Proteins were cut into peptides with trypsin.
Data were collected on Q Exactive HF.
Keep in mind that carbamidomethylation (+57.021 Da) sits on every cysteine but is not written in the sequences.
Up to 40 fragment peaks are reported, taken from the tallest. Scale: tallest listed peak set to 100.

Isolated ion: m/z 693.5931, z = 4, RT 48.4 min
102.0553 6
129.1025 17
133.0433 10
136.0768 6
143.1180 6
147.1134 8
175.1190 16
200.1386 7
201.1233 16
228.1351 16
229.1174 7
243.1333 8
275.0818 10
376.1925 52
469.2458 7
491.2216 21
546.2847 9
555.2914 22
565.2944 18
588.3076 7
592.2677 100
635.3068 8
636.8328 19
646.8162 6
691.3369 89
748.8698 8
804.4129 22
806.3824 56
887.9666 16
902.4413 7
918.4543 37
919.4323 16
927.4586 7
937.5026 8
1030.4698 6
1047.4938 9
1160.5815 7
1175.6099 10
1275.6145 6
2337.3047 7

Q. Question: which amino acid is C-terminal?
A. Arginine, i.e. R.

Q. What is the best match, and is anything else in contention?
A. VAM(+15.99)KHPSAVTACNLDLENLVTDSNR
Posterior probability: 0.99

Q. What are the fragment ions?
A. 175.1190 (y1+) | 376.1925 (y3+) | 491.2216 (y4+) | 592.2677 (y5+) | 691.3369 (y6+) | 804.4129 (y7+) | 918.4543 (y8+) | 1047.4938 (y9+) | 1160.5815 (y10+) | 1275.6145 (y11+) | 937.5026 (b9+) | 469.2458 (b9++) | 555.2914 (b11++) | 635.3068 (b12++) | 748.8698 (b14++) | 806.3824 (b15++) | 927.4586 (b17++) | 1030.4698 (y9-NH3+) | 565.2944 (b5-H2O+) | 546.2847 (b11-H2O++) | 143.1180 (a2+) | 200.1386 (internal NL-CO) | 201.1233 (internal VT) | 228.1351 (internal NL) | 229.1174 (internal LD) | 243.1333 (internal LE) | 275.0818 (internal CN) | 102.0553 (imm(E)) | 133.0433 (imm(C(cam)))

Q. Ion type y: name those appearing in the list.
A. y1, y3, y4, y5, y6, y7, y8, y9, y10 and y11.

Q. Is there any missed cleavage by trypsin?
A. No cut occurred after K4, so the count is 1.

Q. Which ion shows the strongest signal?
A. m/z 592.2677: y5+, the last 5 residues (TDSNR), charge 1+.

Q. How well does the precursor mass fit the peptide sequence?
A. The error is +2.0 ppm, given a calculated m/z of 693.5917.